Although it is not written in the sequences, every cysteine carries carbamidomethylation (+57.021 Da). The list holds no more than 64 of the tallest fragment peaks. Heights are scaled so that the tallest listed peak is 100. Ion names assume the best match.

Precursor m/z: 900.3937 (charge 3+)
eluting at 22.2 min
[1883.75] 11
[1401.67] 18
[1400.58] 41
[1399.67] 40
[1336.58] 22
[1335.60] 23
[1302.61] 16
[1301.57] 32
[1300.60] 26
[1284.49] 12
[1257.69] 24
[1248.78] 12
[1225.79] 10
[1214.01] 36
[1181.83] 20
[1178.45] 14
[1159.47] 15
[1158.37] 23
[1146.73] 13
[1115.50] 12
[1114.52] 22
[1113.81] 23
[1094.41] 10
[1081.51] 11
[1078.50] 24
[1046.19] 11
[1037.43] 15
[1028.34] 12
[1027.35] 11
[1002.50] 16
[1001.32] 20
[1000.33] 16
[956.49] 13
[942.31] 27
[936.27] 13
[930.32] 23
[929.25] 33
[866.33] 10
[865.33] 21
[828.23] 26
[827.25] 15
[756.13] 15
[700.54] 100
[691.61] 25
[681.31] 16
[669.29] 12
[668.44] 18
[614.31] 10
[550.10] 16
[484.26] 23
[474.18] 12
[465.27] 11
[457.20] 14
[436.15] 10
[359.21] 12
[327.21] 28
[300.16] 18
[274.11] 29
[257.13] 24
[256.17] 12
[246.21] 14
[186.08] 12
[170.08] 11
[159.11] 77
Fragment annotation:
- 436.15: y4
- 550.10: y5 +N
- 681.31: y6 +M
- 828.23: y7 +M(+15.99)
- 929.25: y8 +T
- 465.27: y8(2+)
- 1000.33: y9 +A
- 1158.37: y11 +GT
- 1399.67: y14 +PGS
- 700.54: y14(2+)
- 942.31: y19(2+)
- 1113.81: y23(2+)
- 1178.45: y24(2+) +E
- 1214.01: y25(2+) +A
- 274.11: b2 +WS
- 474.18: b4 +AE
- 1001.32: b10
- 1300.60: b13 +PSD
- 936.27: b20(2+)
- 1284.49: y13-18
- 256.17: b2-18
- 327.21: b3-18
- 614.31: b6-18
- 1081.51: b11-17
- 246.21: a2
- 159.11: imm. W
- 930.32: y8 isotope
- 1159.47: y11 isotope
- 1400.58: y14 isotope
First choice: WSAEASGKPSPSDPGSGTATM(+15.99)MNSSSR
P(correct): 95%
Calculated mass: 2698.1599 Da
Explained intensity: 56%
Backbone bonds with an ion: 13 of 26
Species: Homo sapiens
Measured neutral mass: 2698.159 Da
Order not fixed by the main ion series: W1-S2, A5-K8, P9-S10, P11-D13, P14-S16, G17-T18, S24-R27

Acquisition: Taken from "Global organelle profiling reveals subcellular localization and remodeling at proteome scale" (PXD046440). Organisms in this study: Homo sapiens and Human coronavirus OC43. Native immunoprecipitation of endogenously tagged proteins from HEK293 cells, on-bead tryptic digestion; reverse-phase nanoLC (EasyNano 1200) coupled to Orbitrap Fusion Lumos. For digestion, trypsin was used. For these measurements the instrument was Orbitrap Fusion Lumos and fragmentation was done by HCD. Fragment tolerance: 0.5 m/z.